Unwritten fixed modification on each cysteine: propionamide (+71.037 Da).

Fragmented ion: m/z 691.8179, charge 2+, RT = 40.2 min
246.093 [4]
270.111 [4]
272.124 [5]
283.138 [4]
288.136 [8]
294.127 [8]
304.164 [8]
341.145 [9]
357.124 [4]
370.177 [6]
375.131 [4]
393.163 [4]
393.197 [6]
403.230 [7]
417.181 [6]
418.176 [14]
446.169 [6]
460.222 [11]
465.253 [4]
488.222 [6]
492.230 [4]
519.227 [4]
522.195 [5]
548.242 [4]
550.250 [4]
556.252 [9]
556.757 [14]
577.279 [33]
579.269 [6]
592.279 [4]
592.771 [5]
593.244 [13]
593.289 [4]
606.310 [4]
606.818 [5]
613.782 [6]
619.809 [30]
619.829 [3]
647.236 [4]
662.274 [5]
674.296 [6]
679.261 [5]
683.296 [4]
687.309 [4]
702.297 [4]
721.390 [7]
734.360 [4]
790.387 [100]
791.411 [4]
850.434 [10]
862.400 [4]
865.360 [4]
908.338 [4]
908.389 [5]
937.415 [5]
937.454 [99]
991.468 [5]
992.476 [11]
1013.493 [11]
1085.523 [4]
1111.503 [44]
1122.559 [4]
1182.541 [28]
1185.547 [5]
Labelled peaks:
| m/z | ion |
|---|---|
| 304.16 | y2 |
| 403.23 | y3 |
| 577.28 | y4 |
| 790.39 | y6 |
| 937.45 | y7 |
| 1111.50 | y8 |
| 556.25 | y8++ |
| 1182.54 | y9 |
| 272.12 | b3 |
| 446.17 | b4 |
| 593.24 | b5 |
| 460.22 | y7-H2O++ |
| 674.30 | b6-H2O |
| 418.18 | a4 |
| 683.30 | precursor-NH3++ |
| 246.09 | internal AC |
| 357.12 | internal EAC-H2O |
| 375.13 | internal EAC |
| 492.23 | internal ACFV |
Candidate sequences:
* AEACFVNCVER, secure
Modified residues: only the fixed ones
Precursor error: +6.8 ppm
Cleavages seen: 7 of 10
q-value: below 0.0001
Protein: Mitochondrial import inner membrane translocase subunit Tim8 A (TIMM8A, O60220)
Species: Homo sapiens
Measured neutral mass: 1381.621 Da
Residues whose order the peaks leave open: A1-E2, V6-N7, E10-R11
Looks chimeric with: SGPGAYESGIMVSK, 2+, precursor 691.84. Ions: b7 662.27, y7 721.39, y8 850.43, y9 1013.49

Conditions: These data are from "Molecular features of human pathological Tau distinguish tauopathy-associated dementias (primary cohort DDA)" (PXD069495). The sample comes from Homo sapiens. The sample: material: cerebral cortex; clinical group: chronic traumatic encephalopathy; extract: sarkosyl-insoluble fraction. Proteolysis: trypsin. Source instrument: timsTOF Pro.